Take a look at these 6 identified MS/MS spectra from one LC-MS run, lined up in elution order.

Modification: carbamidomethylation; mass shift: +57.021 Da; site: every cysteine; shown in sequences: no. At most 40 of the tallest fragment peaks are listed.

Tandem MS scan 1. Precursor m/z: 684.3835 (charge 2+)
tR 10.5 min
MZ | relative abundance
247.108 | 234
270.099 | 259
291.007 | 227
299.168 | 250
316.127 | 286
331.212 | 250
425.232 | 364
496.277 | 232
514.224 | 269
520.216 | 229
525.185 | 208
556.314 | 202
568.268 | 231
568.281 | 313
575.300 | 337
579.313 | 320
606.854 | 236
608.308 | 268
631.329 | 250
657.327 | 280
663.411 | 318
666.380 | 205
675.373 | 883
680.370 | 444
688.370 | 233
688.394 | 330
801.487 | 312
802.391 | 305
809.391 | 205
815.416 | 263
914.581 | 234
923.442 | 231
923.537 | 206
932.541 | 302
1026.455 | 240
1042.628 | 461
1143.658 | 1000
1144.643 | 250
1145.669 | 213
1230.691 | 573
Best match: HSTQLLLASELR - 0.99
Backbone bonds with an ion: 6 of 11; From protein: Cullin-9 (Cul9, Q80TT8); Location: 1093-1104
Marked peaks:
- 606.854: y11-H2O++
- 675.373: parent-H2O++
- 680.370: b6
- 688.394: y6
- 801.487: y7
- 914.581: y8
- 1042.628: y9
- 1143.658: y10
- 1230.691: y11

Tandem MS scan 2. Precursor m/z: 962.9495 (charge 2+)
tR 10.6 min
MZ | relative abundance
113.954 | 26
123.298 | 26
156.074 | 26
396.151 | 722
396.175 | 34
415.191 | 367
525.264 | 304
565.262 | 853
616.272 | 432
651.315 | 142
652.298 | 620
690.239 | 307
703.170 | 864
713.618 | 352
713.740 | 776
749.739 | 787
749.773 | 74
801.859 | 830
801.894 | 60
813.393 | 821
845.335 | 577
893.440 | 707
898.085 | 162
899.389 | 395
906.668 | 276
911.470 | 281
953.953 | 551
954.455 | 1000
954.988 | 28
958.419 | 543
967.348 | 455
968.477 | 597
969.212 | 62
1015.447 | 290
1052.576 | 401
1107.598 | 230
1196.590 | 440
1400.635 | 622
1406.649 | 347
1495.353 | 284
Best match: QGPELGSQLGLDGGPGDGDR - 0.90
Backbone bonds with an ion: 5 of 19; From protein: Enhancer of mRNA-decapping protein 4 (Edc4, Q3UJB9); Location: 790-809
Marked peaks:
- 525.264: b5
- 565.262: b6-NH3
- 616.272: y6
- 845.335: y9
- 893.440: b9-NH3
- 953.953: parent-H2O++
- 954.455: parent-H2O++ isotope
- 958.419: y10
- 1015.447: y11
- 1400.635: y15

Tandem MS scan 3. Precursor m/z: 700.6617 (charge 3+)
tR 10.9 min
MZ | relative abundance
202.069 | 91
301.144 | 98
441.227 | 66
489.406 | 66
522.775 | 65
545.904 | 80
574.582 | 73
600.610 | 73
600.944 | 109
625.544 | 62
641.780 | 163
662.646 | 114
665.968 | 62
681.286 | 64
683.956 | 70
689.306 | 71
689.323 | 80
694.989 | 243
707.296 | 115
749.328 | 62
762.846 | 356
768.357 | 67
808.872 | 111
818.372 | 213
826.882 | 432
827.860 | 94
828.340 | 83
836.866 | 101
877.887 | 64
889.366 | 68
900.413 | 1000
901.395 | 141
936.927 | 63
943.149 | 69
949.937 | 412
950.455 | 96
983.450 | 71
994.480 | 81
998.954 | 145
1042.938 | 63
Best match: NSVFQEIYHEREEYEK - 0.90
Backbone bonds with an ion: 6 of 15; From protein: Serine/threonine-protein kinase 31 (Stk31, Q99MW1); Location: 677-692
Marked peaks:
- 301.144: b3
- 600.610: y13+++
- 600.944: y13+++ isotope
- 641.780: y9++
- 662.646: y15+++
- 689.323: y10-H2O++
- 694.989: parent-NH3+++
- 762.846: y11++
- 818.372: y12-NH3++
- 826.882: y12++
- 900.413: y13++
- 949.937: y14++

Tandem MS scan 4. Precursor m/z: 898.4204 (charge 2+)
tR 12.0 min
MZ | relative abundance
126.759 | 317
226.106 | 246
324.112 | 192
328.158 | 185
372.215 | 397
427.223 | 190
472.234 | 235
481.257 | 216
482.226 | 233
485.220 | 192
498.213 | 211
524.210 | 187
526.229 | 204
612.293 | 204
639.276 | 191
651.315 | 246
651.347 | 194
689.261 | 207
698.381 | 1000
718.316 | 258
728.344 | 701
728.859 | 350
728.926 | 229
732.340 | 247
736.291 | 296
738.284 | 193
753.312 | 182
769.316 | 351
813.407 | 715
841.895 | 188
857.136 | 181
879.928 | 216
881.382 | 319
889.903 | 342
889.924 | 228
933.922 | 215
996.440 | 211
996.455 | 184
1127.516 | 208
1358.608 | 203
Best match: NPEPWEMVDPTQPQK - 0.90
Backbone bonds with an ion: 4 of 14; From protein: Normal mucosa of esophagus-specific gene 1 protein (Nmes1, Q810Q5); Location: 47-61
Marked peaks:
- 639.276: internal PEPWE
- 698.381: y6
- 728.344: y12++
- 736.291: b6-NH3
- 753.312: b6
- 813.407: y7
- 889.903: parent-NH3++

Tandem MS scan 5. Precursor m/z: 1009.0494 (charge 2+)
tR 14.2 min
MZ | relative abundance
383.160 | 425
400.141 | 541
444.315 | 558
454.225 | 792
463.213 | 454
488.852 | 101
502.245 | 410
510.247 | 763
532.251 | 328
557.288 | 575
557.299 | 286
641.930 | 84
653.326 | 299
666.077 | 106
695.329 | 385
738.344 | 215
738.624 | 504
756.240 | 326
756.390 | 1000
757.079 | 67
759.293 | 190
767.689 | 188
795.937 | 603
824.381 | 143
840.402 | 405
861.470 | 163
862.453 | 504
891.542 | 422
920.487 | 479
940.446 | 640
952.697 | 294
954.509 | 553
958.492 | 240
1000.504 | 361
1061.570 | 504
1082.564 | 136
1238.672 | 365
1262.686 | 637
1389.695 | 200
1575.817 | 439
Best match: TDILNAQTVSLSNDTIAIK - 0.90
Backbone bonds with an ion: 5 of 18; From protein: Intraflagellar transport protein 80 homolog (Ift80, Q8K057); Location: 414-432
Marked peaks:
- 444.315: y4
- 557.288: b5
- 756.390: b7
- 840.402: b8-NH3
- 861.470: y8
- 1061.570: y10

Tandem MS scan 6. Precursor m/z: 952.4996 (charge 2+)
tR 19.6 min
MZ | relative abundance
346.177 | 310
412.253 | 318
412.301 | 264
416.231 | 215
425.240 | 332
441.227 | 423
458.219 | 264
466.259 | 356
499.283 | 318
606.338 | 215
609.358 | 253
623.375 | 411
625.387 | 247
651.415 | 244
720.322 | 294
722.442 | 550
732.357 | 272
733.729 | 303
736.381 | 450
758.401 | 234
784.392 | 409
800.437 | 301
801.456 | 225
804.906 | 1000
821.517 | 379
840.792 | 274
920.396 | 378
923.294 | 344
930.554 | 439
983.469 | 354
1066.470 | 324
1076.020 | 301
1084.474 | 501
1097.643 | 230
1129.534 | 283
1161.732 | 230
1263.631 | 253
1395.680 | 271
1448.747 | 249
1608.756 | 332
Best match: ALLPDLVVYLSDAESNGK - 0.90
Backbone bonds with an ion: 5 of 17; From protein: Adenylate kinase 9 (Ak9, G3UYQ4); Location: 615-632
Marked peaks:
- 623.375: b6
- 720.322: y7
- 722.442: b7
- 821.517: b8
- 1066.470: y10-NH3
- 1097.643: b10
- 1263.631: y12-H2O

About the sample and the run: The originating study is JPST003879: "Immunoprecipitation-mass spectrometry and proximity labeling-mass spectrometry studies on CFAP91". organism=Mus musculus. Recorded for this sample: method: nanoLC-MS/MS, timsTOF Pro. Proteins were cut into peptides with trypsin.